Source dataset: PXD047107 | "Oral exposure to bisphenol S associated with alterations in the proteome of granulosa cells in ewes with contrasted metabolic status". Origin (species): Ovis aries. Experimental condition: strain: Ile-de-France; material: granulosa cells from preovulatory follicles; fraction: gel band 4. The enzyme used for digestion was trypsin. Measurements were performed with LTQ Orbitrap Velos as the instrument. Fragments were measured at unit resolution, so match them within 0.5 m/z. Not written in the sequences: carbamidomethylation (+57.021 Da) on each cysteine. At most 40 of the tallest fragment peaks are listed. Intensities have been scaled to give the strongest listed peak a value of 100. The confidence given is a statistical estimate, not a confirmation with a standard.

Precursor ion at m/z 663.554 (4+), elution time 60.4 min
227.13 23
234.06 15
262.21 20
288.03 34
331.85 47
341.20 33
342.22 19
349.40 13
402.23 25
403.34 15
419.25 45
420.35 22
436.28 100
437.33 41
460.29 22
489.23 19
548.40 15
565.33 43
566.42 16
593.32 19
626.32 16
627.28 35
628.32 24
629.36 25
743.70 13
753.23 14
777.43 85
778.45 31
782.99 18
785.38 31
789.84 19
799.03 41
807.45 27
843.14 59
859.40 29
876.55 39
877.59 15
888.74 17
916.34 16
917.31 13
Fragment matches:
- y5^2, 331.85
- y3, 436.28
- y4, 565.33
- y4 iso1, 566.42
- y6, 777.43
- y6 iso1, 778.45
- y19^3, 782.99
- y7, 876.55
- y7 iso1, 877.59
- b15^2, 888.74
ID: GTFAQLSELHCDKLHVDPENFR with a calcium ion in place of two protons (+37.947 Da) (unlocalised) (confidence 40%); alternatively something unlisted (confidence 60%)
Precursor neutral mass: 2650.187 Da